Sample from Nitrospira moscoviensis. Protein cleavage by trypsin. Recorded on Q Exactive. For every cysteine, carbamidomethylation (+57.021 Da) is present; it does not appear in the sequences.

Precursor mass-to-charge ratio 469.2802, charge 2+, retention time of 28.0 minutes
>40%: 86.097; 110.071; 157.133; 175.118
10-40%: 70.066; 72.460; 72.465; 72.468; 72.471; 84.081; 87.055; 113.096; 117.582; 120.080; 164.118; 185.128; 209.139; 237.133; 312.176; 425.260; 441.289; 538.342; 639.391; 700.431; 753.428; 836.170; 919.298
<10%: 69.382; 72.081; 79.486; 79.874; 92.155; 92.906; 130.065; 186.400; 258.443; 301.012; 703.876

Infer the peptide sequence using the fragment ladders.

With m/z 469.2802 and charge 2+, the precursor has a neutral mass of 936.546 Da.

The y series is read from the C-terminus and starts from water plus a proton (19.018):
y1 175.118: +156.100 = R
y2 312.176: +137.058 = H
y3 425.260: +113.084 = L/I
y4 538.342: +113.082 = L/I
y5 639.391: +101.049 = T
y6 753.428: +114.037 = N
From the last y ion to the whole peptide (MH+): 184.13 = possibly A + L/I (order not shown)

Sequence with mass gaps: {184.13}NTLLHR. Leu and Ile weigh the same, so both are written L.

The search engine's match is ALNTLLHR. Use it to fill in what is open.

AL weighs 184.121, for the gap of 184.13.
The peptide's calculated mass is 936.550 Da.

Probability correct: 99%
Assignments: y1 175.118, y2 312.176, y3 425.260, y4 538.342, y5 639.391, y6 753.428, b2 185.128, a2 157.133, L/I immonium 86.097, N immonium 87.055, H immonium 110.071